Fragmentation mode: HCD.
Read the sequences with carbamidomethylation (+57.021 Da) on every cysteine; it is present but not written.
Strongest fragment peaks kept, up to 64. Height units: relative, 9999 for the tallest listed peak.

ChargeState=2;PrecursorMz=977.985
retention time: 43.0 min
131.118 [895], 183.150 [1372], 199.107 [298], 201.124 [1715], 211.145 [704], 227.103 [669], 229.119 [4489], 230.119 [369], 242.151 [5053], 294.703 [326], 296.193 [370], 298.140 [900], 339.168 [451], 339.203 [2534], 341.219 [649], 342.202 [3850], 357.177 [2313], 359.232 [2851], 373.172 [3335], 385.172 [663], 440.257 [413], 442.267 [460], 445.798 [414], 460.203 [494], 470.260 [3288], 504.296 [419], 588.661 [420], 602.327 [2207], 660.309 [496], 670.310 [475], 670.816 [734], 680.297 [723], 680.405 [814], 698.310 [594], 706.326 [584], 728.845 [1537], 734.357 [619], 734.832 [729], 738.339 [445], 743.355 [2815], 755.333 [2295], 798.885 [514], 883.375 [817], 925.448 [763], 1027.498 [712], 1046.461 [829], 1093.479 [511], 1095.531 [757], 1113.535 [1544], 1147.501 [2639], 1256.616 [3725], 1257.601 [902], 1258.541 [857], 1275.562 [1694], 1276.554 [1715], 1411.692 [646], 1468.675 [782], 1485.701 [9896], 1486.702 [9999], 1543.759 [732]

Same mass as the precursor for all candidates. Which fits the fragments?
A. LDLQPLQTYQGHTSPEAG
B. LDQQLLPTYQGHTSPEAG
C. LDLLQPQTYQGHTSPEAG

A

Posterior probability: 99%
Peak assignments: 1486.702 -> y14 M+1, 1485.701 -> y14, 242.151 -> internal LQ, 229.119 -> b2, 342.202 -> b3, 373.172 -> y4, 470.260 -> b4, 743.355 -> y14++, 1147.501 -> y11, 339.203 -> internal LQP, 357.177 -> internal DLQ, 755.333 -> y8, 201.124 -> a2, 1276.554 -> y12 M+1, 1275.562 -> y12, 183.150 -> internal PL-CO, 298.140 -> internal PEA, 1258.541 -> y12-NH3, 1046.461 -> y10, 680.405 -> b6, 1468.675 -> y14-NH3, 734.832 -> y14-NH3++, 680.297 -> y7-H2O, 211.145 -> internal PL, 227.103 -> internal PE, 385.172 -> internal SPEA, 734.357 -> y14-H2O++, 698.310 -> y7, 460.203 -> y5, 442.267 -> a4, 230.119 -> b2 M+1, 199.107 -> internal PE-CO